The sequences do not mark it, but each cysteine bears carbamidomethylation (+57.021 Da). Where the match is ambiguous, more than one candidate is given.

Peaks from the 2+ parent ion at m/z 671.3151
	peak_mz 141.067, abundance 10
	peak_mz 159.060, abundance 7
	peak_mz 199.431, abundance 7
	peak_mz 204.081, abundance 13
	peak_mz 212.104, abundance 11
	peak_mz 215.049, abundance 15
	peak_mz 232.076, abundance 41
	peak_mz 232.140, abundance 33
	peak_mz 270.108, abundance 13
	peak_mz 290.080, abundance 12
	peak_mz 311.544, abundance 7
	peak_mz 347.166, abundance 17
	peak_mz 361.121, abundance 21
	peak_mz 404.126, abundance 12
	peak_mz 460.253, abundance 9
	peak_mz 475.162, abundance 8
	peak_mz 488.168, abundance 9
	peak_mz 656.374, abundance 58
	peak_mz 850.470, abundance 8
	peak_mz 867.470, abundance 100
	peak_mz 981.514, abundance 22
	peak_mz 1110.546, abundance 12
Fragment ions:
| m/z | ion |
|---|---|
| 232.14 | y2 |
| 347.17 | y3 |
| 460.25 | y4 |
| 656.37 | y6 |
| 867.47 | y8 |
| 981.51 | y9 |
| 1110.55 | y10 |
| 232.08 | b2 |
| 361.12 | b3 |
| 475.16 | b4 |
| 204.08 | a2 |
| 212.10 | internal NP |
| 290.08 | internal CE |
| 404.13 | internal CEN |
Best hit: ACENPNPVIDGR [0.99]
Theoretical neutral mass: 1340.6143 Da | Mass error: +1.0 ppm | Share of listed intensity explained: 83% | Bond coverage: 7 of 11 | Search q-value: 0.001 | Measured neutral mass: 1340.616 Da | Stretches of unproven order: A1-C2, P5-N6, P7-V8, G11-R12

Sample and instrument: Conditions of this sample: organism: Nicotiana benthamiana. The digesting enzyme was trypsin. Fragment spectra were generated by HCD and measured on Orbitrap Exploris 480.